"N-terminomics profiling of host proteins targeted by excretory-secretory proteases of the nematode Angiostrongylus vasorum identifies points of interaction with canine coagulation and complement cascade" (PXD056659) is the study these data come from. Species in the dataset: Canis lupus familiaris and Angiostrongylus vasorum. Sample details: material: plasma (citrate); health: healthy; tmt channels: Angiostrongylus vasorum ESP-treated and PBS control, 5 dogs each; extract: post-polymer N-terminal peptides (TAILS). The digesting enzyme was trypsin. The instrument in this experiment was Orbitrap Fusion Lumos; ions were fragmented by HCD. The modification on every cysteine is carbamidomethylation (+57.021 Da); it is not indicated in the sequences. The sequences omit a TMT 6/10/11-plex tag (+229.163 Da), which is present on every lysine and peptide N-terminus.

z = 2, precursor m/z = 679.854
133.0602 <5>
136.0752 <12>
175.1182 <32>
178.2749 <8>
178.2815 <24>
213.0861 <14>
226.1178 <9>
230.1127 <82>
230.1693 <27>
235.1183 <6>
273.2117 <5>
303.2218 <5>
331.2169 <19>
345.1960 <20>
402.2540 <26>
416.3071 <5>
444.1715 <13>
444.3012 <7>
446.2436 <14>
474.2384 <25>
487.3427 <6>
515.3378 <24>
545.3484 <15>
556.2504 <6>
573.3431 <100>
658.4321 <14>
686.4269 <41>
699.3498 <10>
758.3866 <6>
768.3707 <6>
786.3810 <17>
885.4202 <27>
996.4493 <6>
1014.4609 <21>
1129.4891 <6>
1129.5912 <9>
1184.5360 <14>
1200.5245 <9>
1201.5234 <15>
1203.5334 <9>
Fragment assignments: 133.0602 = y1 +N, 230.1127 = y2 +P, 331.2169 = b1 +T, 444.3012 = b2 +L, 573.3431 = b3 +E, 686.4269 = b4 +I, 1129.5912 = b9, 213.0861 = y2-NH3, 303.2218 = a1, 416.3071 = a2, 545.3484 = a3, 658.4321 = a4, 444.1715 = internal PGSSD, 230.1693 = intact tag
Candidate: TLEIPGSSDPN
Match confidence: 99%
Mods: only the fixed ones
Matched intensity: 50%
Cleavages seen: 6 of 10
Cleavage: one end was not made by the enzyme
Order not shown by the fragments: P5-D9